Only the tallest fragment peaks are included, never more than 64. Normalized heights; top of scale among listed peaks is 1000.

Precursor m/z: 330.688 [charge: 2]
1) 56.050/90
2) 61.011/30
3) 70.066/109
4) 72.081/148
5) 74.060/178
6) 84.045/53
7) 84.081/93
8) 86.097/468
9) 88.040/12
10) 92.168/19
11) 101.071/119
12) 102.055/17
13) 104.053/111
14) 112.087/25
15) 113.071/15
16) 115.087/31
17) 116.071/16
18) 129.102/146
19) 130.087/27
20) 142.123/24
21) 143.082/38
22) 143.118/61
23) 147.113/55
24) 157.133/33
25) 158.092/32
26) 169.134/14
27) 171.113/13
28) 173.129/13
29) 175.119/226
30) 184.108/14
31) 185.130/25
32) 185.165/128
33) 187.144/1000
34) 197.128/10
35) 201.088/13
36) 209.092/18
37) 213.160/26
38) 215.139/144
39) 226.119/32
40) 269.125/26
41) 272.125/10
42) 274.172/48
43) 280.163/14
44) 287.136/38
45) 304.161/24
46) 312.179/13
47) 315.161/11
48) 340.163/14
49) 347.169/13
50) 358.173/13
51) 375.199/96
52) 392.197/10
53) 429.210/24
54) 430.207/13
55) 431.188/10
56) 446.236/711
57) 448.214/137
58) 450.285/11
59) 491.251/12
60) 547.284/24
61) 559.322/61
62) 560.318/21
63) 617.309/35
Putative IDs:
* TLANGGK: 75%
Precursor neutral mass: 659.361 Da
Annotated peaks:
187.144	a2
446.236	y5
86.097	L/I immonium
74.060	a1
129.102	y1-H2O
215.139	b2
375.199	y4
84.081	K-NH3 immonium
559.322	y6
147.113	y1
157.133	internal LA-CO
130.087	y1-NH3
185.130	internal LA
429.210	y5-NH3
280.163	y6(2+)
358.173	y4-NH3
197.128	b2-H2O

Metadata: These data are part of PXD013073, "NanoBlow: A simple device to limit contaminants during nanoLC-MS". The sample under study is from Mus musculus. Experimental condition: material: brain tryptic digest; dose: 500 ng peptide injected. The sample was digested using trypsin. MS2 spectra: HCD, acquired on Q Exactive.